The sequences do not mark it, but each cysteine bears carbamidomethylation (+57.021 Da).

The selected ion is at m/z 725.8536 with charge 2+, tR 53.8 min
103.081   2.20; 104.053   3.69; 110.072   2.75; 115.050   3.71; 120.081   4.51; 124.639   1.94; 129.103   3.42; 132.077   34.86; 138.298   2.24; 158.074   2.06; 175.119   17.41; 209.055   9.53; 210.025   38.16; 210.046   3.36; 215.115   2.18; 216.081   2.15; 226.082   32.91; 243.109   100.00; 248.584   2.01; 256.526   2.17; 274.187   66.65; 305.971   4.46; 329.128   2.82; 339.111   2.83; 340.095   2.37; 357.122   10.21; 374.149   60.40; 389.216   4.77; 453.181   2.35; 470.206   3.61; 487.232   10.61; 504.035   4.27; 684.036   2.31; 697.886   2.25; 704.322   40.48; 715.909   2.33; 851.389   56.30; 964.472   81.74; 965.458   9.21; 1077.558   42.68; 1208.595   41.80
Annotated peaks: {"175.119": "y1 +R", "274.187": "y2 +V", "389.216": "y3 +D", "704.322": "y6 +GEE", "851.389": "y7 +F", "964.472": "y8 +L", "1077.558": "y9 +I", "1208.595": "y10 +M", "243.109": "b2 +NQ", "374.149": "b3 +M", "487.232": "b4 +I", "226.082": "b2-NH3", "357.122": "b3-NH3", "470.206": "b4-NH3", "215.115": "a2", "104.053": "imm M", "120.081": "imm F"}
Best candidate: NQMILFGEEDVR 99%
Modified residues: none | Molecular formula: C62H99N17O21S | Monoisotopic mass: 1449.6922 Da | Mass error: +0.3 ppm | Protein match: Angiotensin-converting enzyme 2 (ACE2, Q9BYF1) | Location: 660-671 | Taxon: Homo sapiens | Neutral mass: 1449.693 Da

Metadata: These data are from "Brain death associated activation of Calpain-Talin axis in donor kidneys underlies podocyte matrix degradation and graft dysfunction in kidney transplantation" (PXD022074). The sample comes from Homo sapiens. Conditions of this sample: run type: fraction series; material: kidney cortex biopsy, pooled; fraction: gel slice 07. Cleaved with trypsin. The spectra were recorded on Q Exactive HF.